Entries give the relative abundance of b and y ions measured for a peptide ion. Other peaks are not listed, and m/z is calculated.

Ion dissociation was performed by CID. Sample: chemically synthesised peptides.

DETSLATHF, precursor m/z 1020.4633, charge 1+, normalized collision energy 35
303.145 26 y2
346.124 2 b3
404.193 40 y3
475.230 30 y4
546.241 4 b5
588.314 16 y5
617.278 11 b6
675.346 19 y6
718.325 20 b7
776.394 38 y7
855.384 100 b8
905.436 43 y8

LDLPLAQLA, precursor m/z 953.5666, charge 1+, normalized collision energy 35
439.255 5 b4
552.339 4 b5
612.372 34 y6
623.376 21 b6
725.456 12 y7
751.435 43 b7
840.483 3 y8
864.519 100 b8

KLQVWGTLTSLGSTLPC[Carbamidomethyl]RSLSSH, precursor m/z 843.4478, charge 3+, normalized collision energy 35
242.186 2 b2
243.109 2 y2
330.141 5 y3
370.245 2 b3
443.225 1 y4
463.777 2 b8 2+
469.313 9 b4
472.224 16 y8 2+
528.766 4 y9 2+
530.257 2 y5
579.290 2 y10 2+
614.358 4 b11 2+
622.806 6 y11 2+
642.869 6 b12 2+
651.317 8 y12 2+
655.393 12 b5
686.358 4 y6
707.859 4 y13 2+
712.414 4 b6
736.909 3 b14 2+
751.375 9 y14 2+
793.451 4 b15 2+
801.899 12 y15 2+
813.462 8 b7
858.441 6 y16 2+
908.965 7 y17 2+
926.546 12 b8
937.475 45 y18 2+
943.441 100 y8
1000.043 3 b18 2+
1027.594 7 b9
1030.515 67 y19 2+
1043.559 4 b19 2+
1056.526 14 y9
1080.049 36 y20 2+
1100.101 13 b20 2+
1114.625 7 b10
1144.079 27 y21 2+
1157.573 7 y10
1187.133 36 b22 2+
1200.621 29 y22 2+
1227.710 5 b11
1244.605 5 y11
1284.731 4 b12
1301.627 13 y12
1371.763 1 b13
1414.711 2 y13
1472.811 2 b14
1501.743 2 y14
1585.895 4 b15
1602.790 1 y15

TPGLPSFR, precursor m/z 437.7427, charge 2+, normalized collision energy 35
175.119 2 y1
199.108 8 b2
253.640 6 y4 2+
256.129 7 b3
369.213 36 b4
387.219 39 y7 2+
409.219 3 y3
506.272 100 y4
619.356 4 y5
676.378 26 y6
773.430 1 y7

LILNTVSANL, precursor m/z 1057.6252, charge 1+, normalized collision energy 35
340.259 4 b3
454.302 15 b4
503.282 11 y5
555.350 18 b5
604.330 10 y6
654.419 84 b6
718.373 29 y7
741.451 16 b7
812.488 63 b8
831.457 49 y8
926.531 100 b9
944.541 10 y9